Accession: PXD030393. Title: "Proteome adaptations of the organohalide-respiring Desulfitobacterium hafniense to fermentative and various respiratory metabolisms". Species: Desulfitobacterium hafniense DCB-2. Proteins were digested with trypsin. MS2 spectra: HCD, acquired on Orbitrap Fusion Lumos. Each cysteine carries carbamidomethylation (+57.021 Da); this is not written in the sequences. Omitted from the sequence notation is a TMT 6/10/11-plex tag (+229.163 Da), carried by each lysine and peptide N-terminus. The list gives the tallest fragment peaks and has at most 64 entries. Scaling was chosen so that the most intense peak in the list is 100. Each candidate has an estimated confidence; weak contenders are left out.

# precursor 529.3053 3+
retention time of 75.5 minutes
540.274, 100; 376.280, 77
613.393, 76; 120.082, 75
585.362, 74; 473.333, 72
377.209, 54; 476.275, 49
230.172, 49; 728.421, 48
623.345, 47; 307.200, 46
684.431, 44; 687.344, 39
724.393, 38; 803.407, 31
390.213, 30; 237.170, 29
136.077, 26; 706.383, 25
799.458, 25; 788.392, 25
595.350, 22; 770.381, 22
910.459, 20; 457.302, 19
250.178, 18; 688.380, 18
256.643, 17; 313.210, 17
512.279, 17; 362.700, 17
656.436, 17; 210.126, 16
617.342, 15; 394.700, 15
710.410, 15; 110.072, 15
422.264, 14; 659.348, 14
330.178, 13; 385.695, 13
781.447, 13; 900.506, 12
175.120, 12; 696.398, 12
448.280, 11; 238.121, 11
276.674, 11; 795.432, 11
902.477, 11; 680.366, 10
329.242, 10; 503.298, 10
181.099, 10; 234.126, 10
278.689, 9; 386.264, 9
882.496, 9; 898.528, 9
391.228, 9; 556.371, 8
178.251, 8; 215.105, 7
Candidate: VQAGVVDANLGSAR (0.50); VQAGVVDANIGSAR (0.50)
Observed mass: 1584.894 Da
Peak labels, assuming the first:
540.274, 100 (?); 376.280, 77 (?)
613.393, 76 (?); 120.082, 75 (?)
585.362, 74 (b4); 473.333, 72 (?)
377.209, 54 (y12+++); 476.275, 49 (?)
230.172, 49 (tag ion); 728.421, 48 (?)
623.345, 47 (?); 307.200, 46 (?)
684.431, 44 (b5); 687.344, 39 (?)
724.393, 38 (?); 803.407, 31 (y8)
390.213, 30 (y4); 237.170, 29 (?)
136.077, 26 (?); 706.383, 25 (?)
799.458, 25 (?); 788.392, 25 (?)
595.350, 22 (?); 770.381, 22 (?)
910.459, 20 (?); 457.302, 19 (b2)
250.178, 18 (?); 688.380, 18 (y7)
256.643, 17 (?); 313.210, 17 (?)
512.279, 17 (?); 362.700, 17 (?)
656.436, 17 (a5); 210.126, 16 (?)
617.342, 15 (y6); 394.700, 15 (?)
710.410, 15 (?); 110.072, 15 (?)
422.264, 14 (?); 659.348, 14 (?)
330.178, 13 (?); 385.695, 13 (?)
781.447, 13 (?); 900.506, 12 (?)
175.120, 12 (y1); 696.398, 12 (?)
448.280, 11 (?); 238.121, 11 (?)
276.674, 11 (?); 795.432, 11 (?)
902.477, 11 (y9); 680.366, 10 (?)
329.242, 10 (b1); 503.298, 10 (y5)
181.099, 10 (?); 234.126, 10 (?)
278.689, 9 (?); 386.264, 9 (?)
882.496, 9 (?); 898.528, 9 (b7)
391.228, 9 (?); 556.371, 8 (?)
178.251, 8 (?); 215.105, 7 (?)